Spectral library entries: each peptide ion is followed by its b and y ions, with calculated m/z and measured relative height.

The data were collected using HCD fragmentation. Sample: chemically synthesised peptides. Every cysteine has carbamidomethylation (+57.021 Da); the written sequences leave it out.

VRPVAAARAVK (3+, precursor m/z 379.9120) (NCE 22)
147.1128 220 y1
226.6526 10 b4++
246.1812 10 y2
256.1768 70 b2
262.1712 80 b5++
272.6819 20 y5++
297.6897 30 b6++
308.2005 70 y6++
317.2183 10 y3
343.7190 40 y7++
353.2296 10 b3
411.2589 70 b8++
441.7796 140 y9++
446.7774 190 b9++
452.2980 160 b4
473.3195 20 y4
496.3116 999 b10++
519.8302 10 y10++
523.3351 130 b5
544.3566 70 y5
594.3722 20 b6
615.3937 80 y6
686.4308 30 y7

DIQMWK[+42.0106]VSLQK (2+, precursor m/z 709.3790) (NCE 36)
147.1128 200 y1
229.1183 609 b2
275.1714 260 y2
357.1768 879 b3
388.2554 230 y3
465.7740 40 y7++
475.2875 999 y4
574.3559 629 y5
674.2966 70 b5
744.4614 589 y6
844.4022 40 b6
930.5407 599 y7
1061.5812 370 y8
1189.6398 80 y9

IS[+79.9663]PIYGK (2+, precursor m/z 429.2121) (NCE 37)
147.1128 320 y1
204.1343 629 y2
281.0897 80 b2
289.1708 40 y5++
367.1976 999 y3
378.1425 50 b3
480.2816 180 y4
577.3344 130 y5